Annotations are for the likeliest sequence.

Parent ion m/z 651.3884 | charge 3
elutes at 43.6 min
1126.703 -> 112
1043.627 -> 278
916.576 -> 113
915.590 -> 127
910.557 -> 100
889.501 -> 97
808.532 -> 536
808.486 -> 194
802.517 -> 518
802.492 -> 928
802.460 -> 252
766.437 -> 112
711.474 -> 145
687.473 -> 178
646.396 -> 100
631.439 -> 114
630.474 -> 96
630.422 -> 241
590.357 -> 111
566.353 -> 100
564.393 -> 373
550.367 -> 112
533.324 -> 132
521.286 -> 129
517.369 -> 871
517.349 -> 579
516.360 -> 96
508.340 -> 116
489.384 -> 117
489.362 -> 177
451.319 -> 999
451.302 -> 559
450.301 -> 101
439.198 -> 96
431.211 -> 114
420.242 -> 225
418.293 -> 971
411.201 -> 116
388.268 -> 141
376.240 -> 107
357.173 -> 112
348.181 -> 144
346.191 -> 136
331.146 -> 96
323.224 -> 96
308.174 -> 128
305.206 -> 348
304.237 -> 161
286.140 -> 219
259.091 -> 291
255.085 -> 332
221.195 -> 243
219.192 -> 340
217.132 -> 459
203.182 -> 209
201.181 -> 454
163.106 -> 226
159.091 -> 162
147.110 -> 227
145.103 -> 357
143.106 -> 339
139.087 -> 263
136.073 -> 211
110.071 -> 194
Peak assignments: y1+ at 451.319, y2+ at 564.393, y3+ at 711.474, y4+ at 808.532, b1+ at 418.293, b2+ at 517.369, b3+ at 630.474, b4+ at 687.473, b5+ at 802.492, b6+ at 915.590, b7+ at 1043.627, b8-H2O+ at 1126.703, a2+ at 489.362, int(IGD) at 286.140, int(DLQ) at 357.173
Peptide candidates:
- [iTRAQ8plex]-LVIGDLQTPFIK[iTRAQ8plex] (50%)
- [iTRAQ8plex]-LVIGDIQTPFIK[iTRAQ8plex] (50%)
Neutral mass: 1951.143 Da

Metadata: Source organism: Arachis hypogaea. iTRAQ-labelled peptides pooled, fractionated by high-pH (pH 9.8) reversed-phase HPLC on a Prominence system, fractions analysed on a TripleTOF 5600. Sample details: run type: fraction series; material: shell; extract: high-pH reversed-phase peptide fraction; itraq channels: mixed treatment conditions. The proteins had been digested by trypsin. Instrument used: TripleTOF 5600.